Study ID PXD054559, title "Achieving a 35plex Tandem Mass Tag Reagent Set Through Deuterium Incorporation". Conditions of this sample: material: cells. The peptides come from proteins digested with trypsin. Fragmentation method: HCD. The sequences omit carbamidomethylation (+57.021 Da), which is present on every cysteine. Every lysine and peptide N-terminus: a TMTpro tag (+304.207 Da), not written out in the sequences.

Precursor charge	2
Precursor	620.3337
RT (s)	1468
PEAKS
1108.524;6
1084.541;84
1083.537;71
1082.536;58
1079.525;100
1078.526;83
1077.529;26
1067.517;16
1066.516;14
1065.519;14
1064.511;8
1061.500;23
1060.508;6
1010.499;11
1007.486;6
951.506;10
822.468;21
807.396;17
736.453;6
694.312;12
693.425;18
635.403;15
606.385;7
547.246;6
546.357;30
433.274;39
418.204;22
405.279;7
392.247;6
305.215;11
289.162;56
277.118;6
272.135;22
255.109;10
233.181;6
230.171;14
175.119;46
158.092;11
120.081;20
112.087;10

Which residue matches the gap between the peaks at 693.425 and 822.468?
Delta = 129.043; match: glutamate (E) (residue mass 129.043).

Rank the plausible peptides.
#1 QIFEENR: very strong, 99%

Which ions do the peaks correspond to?
imm(R-NH3) 112.087, imm(F) 120.081, y1-NH3+ 158.092, y1+ 175.119, y2-NH3+ 272.135, y2+ 289.162, cleaved tag 305.215, a1+ 405.279, y3+ 418.204, b1+ 433.274, b2+ 546.357, y4+ 547.246, b3+ 693.425, y5+ 694.312, y6+ 807.396, b4+ 822.468, b5+ 951.506

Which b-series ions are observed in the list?
b1, b2, b3, b4 and b5.

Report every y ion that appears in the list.
y1, y2, y3, y4, y5 and y6.

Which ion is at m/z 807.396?
The ion y6+ gives the peak at m/z 807.396; it corresponds to the last 6 residues (IFEENR), charge 1+.